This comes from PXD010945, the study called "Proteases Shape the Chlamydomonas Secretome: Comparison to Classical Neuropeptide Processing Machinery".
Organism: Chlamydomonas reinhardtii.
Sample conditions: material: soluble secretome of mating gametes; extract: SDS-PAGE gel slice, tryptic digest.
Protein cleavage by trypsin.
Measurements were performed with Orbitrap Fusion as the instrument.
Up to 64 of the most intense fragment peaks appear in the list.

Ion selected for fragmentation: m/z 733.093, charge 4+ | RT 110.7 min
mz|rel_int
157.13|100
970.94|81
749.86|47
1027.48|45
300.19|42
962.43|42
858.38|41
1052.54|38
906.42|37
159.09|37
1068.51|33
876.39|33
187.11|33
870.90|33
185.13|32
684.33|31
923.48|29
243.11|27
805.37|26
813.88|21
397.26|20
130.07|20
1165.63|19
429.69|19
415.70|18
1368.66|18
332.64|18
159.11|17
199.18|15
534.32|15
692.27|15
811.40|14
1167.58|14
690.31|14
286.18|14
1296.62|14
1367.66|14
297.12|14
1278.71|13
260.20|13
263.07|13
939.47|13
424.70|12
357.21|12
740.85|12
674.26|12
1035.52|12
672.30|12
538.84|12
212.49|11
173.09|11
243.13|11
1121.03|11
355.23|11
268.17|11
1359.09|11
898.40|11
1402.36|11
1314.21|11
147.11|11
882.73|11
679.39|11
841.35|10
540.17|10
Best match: ALTAAM(+15.99)DWLEANQMAEVEEFEHHLK
Estimated confidence: secure, 99%
Modified residues: oxidation on M6
Calculated mass: 2928.3422 Da
Backbone bonds with an ion: 19 of 24
Precursor neutral mass: 2928.343 Da
Order not fixed by the main ion series: A1-L2, A5-D7, E19-E21
Annotation: 147.11 [y1] | 157.13 [a2] | 159.09 [immonium W] | 173.09 [internal-TA] | 185.13 [b2] | 243.11 [internal-NQ] | 243.13 [internal-LE] | 260.20 [y2] | 263.07 [internal-M(+15.99)D] | 268.17 [b3-H2O] | 286.18 [b3] | 357.21 [b4] | 397.26 [y3] | 534.32 [y4] | 672.30 [b7-H2O] | 684.33 [y11^2] | 690.31 [b7] | 740.85 [y12-H2O^2] | 749.86 [y12^2] | 805.37 [y13-NH3^2] | 813.88 [y13^2] | 858.38 [y21^3] | 870.90 [y14^2] | 876.39 [b8] | 906.42 [y15^2] | 939.47 [y7] | 962.43 [y16-NH3^2] | 970.94 [y16^2] | 1027.48 [y17^2] | 1068.51 [y8] | 1167.58 [y9] | 1296.62 [y10] | 1367.66 [y11] | 1368.66 [y11+i]